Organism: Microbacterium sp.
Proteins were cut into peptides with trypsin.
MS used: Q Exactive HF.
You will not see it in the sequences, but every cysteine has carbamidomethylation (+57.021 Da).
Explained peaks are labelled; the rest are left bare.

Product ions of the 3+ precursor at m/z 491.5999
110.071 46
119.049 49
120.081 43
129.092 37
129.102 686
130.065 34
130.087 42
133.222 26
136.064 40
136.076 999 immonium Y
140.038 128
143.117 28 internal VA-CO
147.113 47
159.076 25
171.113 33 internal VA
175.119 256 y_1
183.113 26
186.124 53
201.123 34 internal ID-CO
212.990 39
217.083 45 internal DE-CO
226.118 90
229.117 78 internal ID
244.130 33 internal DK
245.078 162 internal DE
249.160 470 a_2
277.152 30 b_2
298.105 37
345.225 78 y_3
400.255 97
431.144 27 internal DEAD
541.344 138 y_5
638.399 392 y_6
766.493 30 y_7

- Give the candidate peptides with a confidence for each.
  YIDEADKPPVAVR, 0.90

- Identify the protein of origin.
  DNA translocase FtsK (PWF71_09565, A0AAJ5SEI1, Microbacterium maritypicum), residues 40 to 52; the same sequence is also encoded elsewhere (other genes: 3).